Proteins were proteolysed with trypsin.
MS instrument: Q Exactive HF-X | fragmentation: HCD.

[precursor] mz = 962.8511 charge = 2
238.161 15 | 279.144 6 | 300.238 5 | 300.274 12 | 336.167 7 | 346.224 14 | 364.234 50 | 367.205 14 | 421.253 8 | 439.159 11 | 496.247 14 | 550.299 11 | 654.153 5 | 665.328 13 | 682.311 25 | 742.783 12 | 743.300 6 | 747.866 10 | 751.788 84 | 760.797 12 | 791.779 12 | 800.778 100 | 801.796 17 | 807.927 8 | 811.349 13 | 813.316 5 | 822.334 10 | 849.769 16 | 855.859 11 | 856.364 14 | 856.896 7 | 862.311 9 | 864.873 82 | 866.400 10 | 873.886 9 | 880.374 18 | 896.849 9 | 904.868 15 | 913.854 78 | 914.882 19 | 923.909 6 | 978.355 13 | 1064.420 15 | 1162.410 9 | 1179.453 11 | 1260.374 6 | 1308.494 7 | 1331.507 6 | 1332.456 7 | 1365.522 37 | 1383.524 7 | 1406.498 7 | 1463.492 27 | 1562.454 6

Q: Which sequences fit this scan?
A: LIHGEDS(+79.97)DS(+79.97)EGEEEGR(+6.02)
Assignment confidence: high, 99%
Other candidates: n/a

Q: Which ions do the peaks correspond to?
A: {"y2+": 238.161, "b3-H2O+": 346.224, "b3+": 364.234, "y3+": 367.205, "b4+": 421.253, "HGED internal": 439.159, "y4+": 496.247, "b5+": 550.299, "b6+": 665.328, "y6+": 682.311, "y14-H3PO4++": 800.778, "y7+": 811.349, "y14++": 849.769, "y8-H3PO4+": 880.374, "precursor-H3PO4++": 913.854, "y8+": 978.355, "y10-H3PO4+": 1162.410, "y10+": 1260.374, "y13-H3PO4+": 1463.492}

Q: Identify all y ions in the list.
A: y2, y3, y4, y6, y7, y8, y10 and y14.

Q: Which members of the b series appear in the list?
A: b3, b4, b5 and b6.

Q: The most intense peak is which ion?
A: It is y14-H3PO4++ at m/z 800.778: the last 14 residues (HGEDSDSEGEEEGR), charge 2+ after loss of phosphoric acid.

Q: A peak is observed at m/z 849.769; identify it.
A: m/z 849.769 corresponds to y14++, i.e. the last 14 residues (HGEDSDSEGEEEGR), charge 2+.